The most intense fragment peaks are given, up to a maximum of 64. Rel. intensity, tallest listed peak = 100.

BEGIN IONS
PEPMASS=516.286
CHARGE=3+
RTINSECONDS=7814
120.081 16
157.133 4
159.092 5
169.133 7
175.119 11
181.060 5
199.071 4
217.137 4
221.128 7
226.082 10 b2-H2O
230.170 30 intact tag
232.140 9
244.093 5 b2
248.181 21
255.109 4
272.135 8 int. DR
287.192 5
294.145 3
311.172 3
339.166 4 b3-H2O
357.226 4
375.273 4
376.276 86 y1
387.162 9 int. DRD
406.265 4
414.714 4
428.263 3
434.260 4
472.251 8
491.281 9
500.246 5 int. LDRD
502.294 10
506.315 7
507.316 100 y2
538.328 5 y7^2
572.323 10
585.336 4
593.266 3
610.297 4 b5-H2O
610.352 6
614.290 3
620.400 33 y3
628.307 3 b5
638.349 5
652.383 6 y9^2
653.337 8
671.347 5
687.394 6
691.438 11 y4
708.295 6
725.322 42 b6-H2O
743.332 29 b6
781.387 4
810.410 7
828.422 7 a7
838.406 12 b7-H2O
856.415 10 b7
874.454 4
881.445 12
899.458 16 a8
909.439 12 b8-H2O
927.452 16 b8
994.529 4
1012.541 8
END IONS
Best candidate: ENLDRDIALMK(tmt) 99%
Formula: C63[13C]4H116N17[15N]O21S | Theoretical neutral mass: 1545.8388 Da | Organism: Homo sapiens | Measured neutral mass: 1545.836 Da | Residues whose order the peaks leave open: E1-N2, L3-D4

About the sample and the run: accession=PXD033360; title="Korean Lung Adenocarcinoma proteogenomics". The sample was sourced from Homo sapiens. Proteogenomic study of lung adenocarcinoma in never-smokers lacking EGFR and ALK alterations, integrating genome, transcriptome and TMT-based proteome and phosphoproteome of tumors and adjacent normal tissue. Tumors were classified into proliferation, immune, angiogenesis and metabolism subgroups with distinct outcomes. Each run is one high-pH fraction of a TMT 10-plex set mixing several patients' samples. Sample conditions: material: lung tissue; clinical group: never-smoker lung adenocarcinoma without EGFR or ALK alteration; extract: tryptic peptides, high-pH reversed-phase fraction, global proteome; fraction: 20. The proteins had been digested by trypsin. MS2 spectra: HCD, acquired on Q Exactive.